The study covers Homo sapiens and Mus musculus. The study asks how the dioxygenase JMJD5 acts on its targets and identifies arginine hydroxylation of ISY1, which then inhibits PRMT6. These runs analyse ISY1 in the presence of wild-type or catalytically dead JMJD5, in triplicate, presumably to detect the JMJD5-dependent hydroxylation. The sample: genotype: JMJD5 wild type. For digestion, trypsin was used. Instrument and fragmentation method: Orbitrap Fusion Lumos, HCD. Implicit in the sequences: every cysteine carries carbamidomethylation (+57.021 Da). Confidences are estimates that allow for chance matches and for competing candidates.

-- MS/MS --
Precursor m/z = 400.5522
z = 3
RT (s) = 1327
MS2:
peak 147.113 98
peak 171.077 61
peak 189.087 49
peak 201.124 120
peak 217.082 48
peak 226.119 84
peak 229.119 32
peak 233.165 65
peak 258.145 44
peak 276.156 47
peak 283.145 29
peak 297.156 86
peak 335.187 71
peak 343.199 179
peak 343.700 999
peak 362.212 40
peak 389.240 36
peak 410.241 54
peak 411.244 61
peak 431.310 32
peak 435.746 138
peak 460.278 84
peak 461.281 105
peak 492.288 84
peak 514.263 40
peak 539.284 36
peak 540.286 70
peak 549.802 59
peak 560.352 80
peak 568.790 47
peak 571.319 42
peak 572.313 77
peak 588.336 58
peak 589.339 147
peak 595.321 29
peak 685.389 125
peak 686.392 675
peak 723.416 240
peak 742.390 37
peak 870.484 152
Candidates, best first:
- TDLFYERKK [99%]
Modifications: none
Formula: C55H86N14O16
Precursor error: +0.1 ppm
Intensity explained: 22%
Backbone bonds with an ion: 7 of 8
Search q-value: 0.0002
Protein: PHD finger-like domain-containing protein 5A (PHF5A, Q7RTV0)
Location: 96-104
Order not shown by the fragments: R7-K8
What each peak is: 147.113 (y1), 189.087 (a2), 217.082 (b2), 362.212 (y5++), 431.310 (y3), 435.746 (y6++), 492.288 (y7++), 549.802 (y8++), 560.352 (y4), 723.416 (y5), 870.484 (y6)
Further peaks fit a co-eluting peptide: IPQALEK (2+, m/z 399.74): 276.156 (y2), 389.240 (y3), 410.241 (b4), 460.278 (y4), 588.336 (y5), 685.389 (y6)